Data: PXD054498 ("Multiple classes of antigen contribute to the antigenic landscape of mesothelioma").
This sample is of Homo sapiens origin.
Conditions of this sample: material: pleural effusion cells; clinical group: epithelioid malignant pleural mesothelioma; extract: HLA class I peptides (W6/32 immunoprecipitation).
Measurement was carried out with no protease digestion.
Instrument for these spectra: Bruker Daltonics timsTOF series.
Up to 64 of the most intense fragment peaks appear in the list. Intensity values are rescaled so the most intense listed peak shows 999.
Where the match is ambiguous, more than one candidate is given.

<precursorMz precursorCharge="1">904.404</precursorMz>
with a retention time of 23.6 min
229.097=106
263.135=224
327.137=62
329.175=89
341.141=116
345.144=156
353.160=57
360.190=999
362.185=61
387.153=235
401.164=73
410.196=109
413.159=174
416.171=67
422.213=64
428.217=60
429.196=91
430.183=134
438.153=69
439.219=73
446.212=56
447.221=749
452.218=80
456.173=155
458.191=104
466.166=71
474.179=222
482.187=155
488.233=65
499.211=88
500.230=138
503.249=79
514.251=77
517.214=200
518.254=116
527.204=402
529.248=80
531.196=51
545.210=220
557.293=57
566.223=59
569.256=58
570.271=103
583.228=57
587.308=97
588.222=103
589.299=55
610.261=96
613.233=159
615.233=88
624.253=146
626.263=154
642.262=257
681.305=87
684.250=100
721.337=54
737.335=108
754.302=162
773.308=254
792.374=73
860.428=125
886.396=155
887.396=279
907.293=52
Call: GEEAASPML - 0.99
PTMs: none
Formula: C37H61N9O15S
Calculated mass: 903.4008 Da
Share of listed intensity explained: 54%
Source protein: Cytoplasmic dynein 1 heavy chain 1 (DYNC1H1, Q14204)
Location: 2405-2413
Taxon: Homo sapiens
Order taken from the database: G1-E3
Assigned peaks:
229.097=106 [int(PM)]
263.135=224 [y2]
327.137=62 [?]
329.175=89 [?]
341.141=116 [?]
345.144=156 [?]
353.160=57 [?]
360.190=999 [y3]
362.185=61 [?]
387.153=235 [b4]
401.164=73 [int(EEAA)]
410.196=109 [?]
413.159=174 [?]
416.171=67 [?]
422.213=64 [?]
428.217=60 [?]
429.196=91 [y4-H2O]
430.183=134 [a5]
438.153=69 [?]
439.219=73 [?]
446.212=56 [?]
447.221=749 [y4]
452.218=80 [?]
456.173=155 [?]
458.191=104 [b5]
466.166=71 [?]
474.179=222 [?]
482.187=155 [?]
488.233=65 [?]
499.211=88 [?]
500.230=138 [y5-H2O]
503.249=79 [?]
514.251=77 [?]
517.214=200 [a6]
518.254=116 [y5]
527.204=402 [b6-H2O]
529.248=80 [?]
531.196=51 [?]
545.210=220 [b6]
557.293=57 [?]
566.223=59 [?]
569.256=58 [?]
570.271=103 [?]
583.228=57 [?]
587.308=97 [?]
588.222=103 [?]
589.299=55 [y6]
610.261=96 [?]
613.233=159 [?]
615.233=88 [?]
624.253=146 [b7-H2O]
626.263=154 [?]
642.262=257 [b7]
681.305=87 [?]
684.250=100 [?]
721.337=54 [?]
737.335=108 [?]
754.302=162 [?]
773.308=254 [b8]
792.374=73 [?]
860.428=125 [?]
886.396=155 [parent-H2O]
887.396=279 [parent-NH3]
907.293=52 [?]